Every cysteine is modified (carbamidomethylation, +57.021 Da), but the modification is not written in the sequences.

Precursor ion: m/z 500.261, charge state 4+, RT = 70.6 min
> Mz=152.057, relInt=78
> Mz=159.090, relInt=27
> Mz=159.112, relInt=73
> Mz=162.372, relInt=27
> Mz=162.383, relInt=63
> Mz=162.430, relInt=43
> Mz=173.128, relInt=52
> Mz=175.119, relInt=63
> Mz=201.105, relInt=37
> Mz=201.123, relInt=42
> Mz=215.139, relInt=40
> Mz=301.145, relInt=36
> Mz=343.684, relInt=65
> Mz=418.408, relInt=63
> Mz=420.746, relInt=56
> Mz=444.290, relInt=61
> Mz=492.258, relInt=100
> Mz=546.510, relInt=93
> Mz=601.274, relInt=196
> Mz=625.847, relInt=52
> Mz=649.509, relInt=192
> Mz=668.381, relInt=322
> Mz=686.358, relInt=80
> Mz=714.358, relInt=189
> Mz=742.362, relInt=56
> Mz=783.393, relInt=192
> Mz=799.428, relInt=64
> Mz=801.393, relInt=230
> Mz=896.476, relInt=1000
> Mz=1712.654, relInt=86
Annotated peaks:
175.119 y1 +R
444.290 y4 +GVL
668.381 y6 +SH
799.428 y7 +M
896.476 y8 +P
492.258 y9 2+ +S
601.274 b5
301.145 b5 2+
714.358 b6 +I
801.393 b7 +S
173.128 int SI-CO
201.123 int SI
215.139 int IT
Best match: MERPSISITSPMSHGVLR
Confidence: 99%
Mods: none
Elemental formula: C84H144N26O26S2
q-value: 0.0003
From protein: LOW QUALITY PROTEIN: regulating synaptic membrane exocytosis protein 2-like (LOC113059237, A0A6P6LIL7)
Precursor neutral mass: 1997.015 Da

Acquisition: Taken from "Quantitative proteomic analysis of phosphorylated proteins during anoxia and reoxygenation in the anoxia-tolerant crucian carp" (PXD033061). Organism(s): Carassius carassius. Conditions of this sample: material: brain; extract: phosphopeptides (TiO2 enrichment). Digest: trypsin. Data acquired on Q Exactive.